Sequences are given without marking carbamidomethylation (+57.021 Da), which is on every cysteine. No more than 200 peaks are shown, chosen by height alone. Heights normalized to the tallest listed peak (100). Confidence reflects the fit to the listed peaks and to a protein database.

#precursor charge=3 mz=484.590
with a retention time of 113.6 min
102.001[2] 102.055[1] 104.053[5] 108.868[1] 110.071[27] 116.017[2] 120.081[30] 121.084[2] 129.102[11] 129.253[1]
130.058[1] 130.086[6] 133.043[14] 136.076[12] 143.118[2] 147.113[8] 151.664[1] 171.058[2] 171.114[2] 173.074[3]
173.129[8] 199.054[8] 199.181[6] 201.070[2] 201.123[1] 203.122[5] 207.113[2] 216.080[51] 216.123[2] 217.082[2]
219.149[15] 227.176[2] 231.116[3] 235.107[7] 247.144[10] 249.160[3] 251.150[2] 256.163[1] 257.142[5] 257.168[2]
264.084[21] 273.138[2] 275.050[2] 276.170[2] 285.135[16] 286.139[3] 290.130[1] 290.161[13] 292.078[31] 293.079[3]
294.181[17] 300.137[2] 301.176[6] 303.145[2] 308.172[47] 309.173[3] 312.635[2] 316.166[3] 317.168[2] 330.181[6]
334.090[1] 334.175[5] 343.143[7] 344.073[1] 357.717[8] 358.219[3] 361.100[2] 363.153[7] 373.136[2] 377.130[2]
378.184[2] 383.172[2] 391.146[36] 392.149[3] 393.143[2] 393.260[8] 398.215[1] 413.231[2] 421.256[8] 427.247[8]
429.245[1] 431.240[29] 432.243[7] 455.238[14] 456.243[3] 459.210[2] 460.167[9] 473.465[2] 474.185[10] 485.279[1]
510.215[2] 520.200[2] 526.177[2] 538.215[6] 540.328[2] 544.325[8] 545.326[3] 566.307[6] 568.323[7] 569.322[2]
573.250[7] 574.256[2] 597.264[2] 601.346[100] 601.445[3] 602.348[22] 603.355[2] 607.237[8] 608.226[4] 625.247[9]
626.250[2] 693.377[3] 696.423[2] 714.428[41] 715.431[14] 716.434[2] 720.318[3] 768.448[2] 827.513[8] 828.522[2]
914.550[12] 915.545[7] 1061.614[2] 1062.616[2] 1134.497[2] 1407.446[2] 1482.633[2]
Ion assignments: 147.113 -> y1 +K | 294.181 -> y2 +F | 431.240 -> y3 +H | 216.123 -> y3^2 | 544.325 -> y4 +L | 601.346 -> y5 +G | 301.176 -> y5^2 | 714.428 -> y6 +I | 357.717 -> y6^2 | 827.513 -> y7 +L | 914.550 -> y8 +S | 1061.614 -> y9 +F | 292.078 -> b2 +CM | 391.146 -> b3 +V | 538.215 -> b4 +F | 625.247 -> b5 +S | 129.102 -> y1-H2O | 130.086 -> y1-NH3 | 276.170 -> y2-H2O | 413.231 -> y3-H2O | 373.136 -> b3-H2O | 520.200 -> b4-H2O | 607.237 -> b5-H2O | 720.318 -> b6-H2O | 133.043 -> a1 | 264.084 -> a2 | 363.153 -> a3 | 143.118 -> int IG-CO | 171.114 -> int IG | 173.129 -> int SL-CO | 199.181 -> int LI-CO | 201.123 -> int SL | 203.122 -> int MV-CO | 207.113 -> int FS-CO | 219.149 -> int VF-CO | 227.176 -> int LI | 231.116 -> int MV | 235.107 -> int FS | 247.144 -> int VF | 251.150 -> int LH | 257.142 -> int HF-CO | 285.135 -> int HF | 308.172 -> int GLH | 316.166 -> int VFS-H2O | 334.175 -> int VFS | 378.184 -> int MVF | 398.215 -> int LHF | 421.256 -> int IGLH | 455.238 -> int GLHF | 104.053 -> Imm-M | 110.071 -> Imm-H | 120.081 -> Imm-F | 121.084 -> Imm-F isotope | 286.139 -> int HF isotope | 293.079 -> b2 isotope | 309.173 -> int GLH isotope | 358.219 -> y6^2 isotope | 392.149 -> b3 isotope | 432.243 -> y3 isotope | 456.243 -> int GLHF isotope | 545.326 -> y4 isotope | 602.348 -> y5 isotope | 603.355 -> y5 2nd isotope | 626.250 -> b5 isotope | 715.431 -> y6 isotope | 716.434 -> y6 2nd isotope | 828.522 -> y7 isotope | 1062.616 -> y9 isotope
Likeliest peptide: CMVFSLIGLHFK
Confidence in the match: 99%
Close rivals: nothing close
Modified residues: only the fixed ones
Elemental formula: C68H106N16O15S2
Intensity explained: 74%
Bonds covered: 10 of 11
Source protein: Uncharacterized protein (NEMVEDRAFT_v1g200013, A7RP78)
Location: 133-144
Measured neutral mass: 1450.748 Da
Residues the ladder does not order: C1-M2

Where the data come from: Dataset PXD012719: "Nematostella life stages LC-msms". The sample was prepared from Nematostella vectensis. Proteins were subjected to digestion with trypsin. Precursors were fragmented using HCD; instrument: Q Exactive.